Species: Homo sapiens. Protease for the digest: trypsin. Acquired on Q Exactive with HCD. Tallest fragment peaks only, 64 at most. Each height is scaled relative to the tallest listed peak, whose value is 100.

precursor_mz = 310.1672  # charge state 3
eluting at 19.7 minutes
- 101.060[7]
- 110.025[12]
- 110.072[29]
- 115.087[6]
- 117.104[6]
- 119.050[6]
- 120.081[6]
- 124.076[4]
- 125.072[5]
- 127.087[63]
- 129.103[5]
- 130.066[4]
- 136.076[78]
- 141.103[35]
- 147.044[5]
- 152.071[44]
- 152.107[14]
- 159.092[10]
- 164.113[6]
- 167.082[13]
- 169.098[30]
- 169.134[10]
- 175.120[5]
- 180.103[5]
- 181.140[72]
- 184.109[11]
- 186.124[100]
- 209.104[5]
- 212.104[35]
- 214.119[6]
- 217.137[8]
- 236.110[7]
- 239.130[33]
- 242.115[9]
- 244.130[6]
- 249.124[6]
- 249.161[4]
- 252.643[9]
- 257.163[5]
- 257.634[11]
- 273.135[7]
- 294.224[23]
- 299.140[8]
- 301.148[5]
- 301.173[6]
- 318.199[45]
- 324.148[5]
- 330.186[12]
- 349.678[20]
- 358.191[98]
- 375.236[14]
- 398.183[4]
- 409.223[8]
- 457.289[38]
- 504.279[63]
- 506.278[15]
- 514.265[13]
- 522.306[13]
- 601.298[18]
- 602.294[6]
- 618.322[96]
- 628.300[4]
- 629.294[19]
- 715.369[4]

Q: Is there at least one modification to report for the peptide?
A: Yes, it carries a heavy SILAC label on R7.

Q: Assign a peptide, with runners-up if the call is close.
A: NVPNWHR[+6.0201] (0.99)

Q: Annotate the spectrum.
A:
- y1, 181.140
- y2, 318.199
- y3, 504.279
- y3++, 252.643
- y4, 618.322
- y5, 715.369
- y5++, 358.191
- y5+++, 239.130
- b2, 214.119
- y1-NH3, 164.113
- y2-NH3, 301.173
- y3-NH3++, 244.130
- y4-NH3, 601.298
- y4-NH3++, 301.148
- y5-NH3++, 349.678
- a2, 186.124
- internal-PN-CO, 184.109
- internal-PN, 212.104
- internal-WH, 324.148
- internal-PNW, 398.183
- Imm-H, 110.072
- Imm-W, 159.092